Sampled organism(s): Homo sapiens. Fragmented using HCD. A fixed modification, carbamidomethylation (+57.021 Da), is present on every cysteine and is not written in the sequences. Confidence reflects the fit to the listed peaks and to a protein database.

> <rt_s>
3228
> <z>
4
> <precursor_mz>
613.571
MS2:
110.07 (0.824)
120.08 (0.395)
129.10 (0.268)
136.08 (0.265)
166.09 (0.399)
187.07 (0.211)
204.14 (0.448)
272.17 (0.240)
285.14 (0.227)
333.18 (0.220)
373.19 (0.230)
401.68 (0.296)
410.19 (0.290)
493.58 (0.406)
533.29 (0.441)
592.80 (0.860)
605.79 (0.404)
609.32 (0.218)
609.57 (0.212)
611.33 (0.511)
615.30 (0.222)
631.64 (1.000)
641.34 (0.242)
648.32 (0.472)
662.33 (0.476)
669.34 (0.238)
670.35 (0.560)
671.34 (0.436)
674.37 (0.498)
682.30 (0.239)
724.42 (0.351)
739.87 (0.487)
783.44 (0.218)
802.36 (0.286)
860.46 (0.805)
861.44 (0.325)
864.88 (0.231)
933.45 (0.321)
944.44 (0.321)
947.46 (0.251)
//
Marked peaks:
* 204.14 = y2 +GK
* 333.18 = y3 +E
* 674.37 = y6 +DLL
* 860.46 = y7 +W
* 641.34 = b5
* 933.45 = b7 +YE
* 671.34 = b11 2+
* 739.87 = b12 2+ +H
* 493.58 = b12 3+
* 631.64 = b15 3+ +LWD
* 669.34 = b16 3+ +L
* 129.10 = y1-H2O
* 605.79 = b10-H2O 2+
* 662.33 = b11-H2O 2+
* 609.32 = p-NH3 4+
* 187.07 = internal-EG
* 110.07 = imm H
* 136.08 = imm Y
* 609.57 = p-NH3 4+ 13C
Sequences that fit:
1. RLNEQYEHASIHLWDLLEGK (99%)
Backbone bonds with an ion: 10 of 19
Neutral mass: 2450.255 Da